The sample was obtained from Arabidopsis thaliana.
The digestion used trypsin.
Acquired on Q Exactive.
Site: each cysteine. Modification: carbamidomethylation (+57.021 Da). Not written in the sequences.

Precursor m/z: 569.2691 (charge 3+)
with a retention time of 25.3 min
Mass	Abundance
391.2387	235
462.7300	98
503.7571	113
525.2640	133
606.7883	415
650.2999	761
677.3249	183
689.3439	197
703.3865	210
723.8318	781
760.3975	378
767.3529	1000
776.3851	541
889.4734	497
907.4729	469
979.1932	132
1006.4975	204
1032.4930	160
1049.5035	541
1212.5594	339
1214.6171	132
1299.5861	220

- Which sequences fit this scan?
  ATSFSYCLVDRDSGK [very strong]

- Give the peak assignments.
  y6: 677.3249
y7: 776.3851
y8: 889.4734
y9: 1049.5035
y9(2+): 525.2640
y10: 1212.5594
y10(2+): 606.7883
y11: 1299.5861
y11(2+): 650.2999
y12(2+): 723.8318
y13(2+): 767.3529
y9-17: 1032.4930

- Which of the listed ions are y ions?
  y6, y7, y8, y9, y10, y11, y12 and y13.

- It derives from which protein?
  Protein ASPARTIC PROTEASE IN GUARD CELL 1 (ASPG1, Q9LS40), residues 301 to 315 (not unique: other genes encoding it, 2).

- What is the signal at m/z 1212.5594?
  Assignment for m/z 1212.5594: y10, i.e. the last 10 residues (YCLVDRDSGK), charge 1+.

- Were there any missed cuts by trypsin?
  Total missed: 1 (after R11).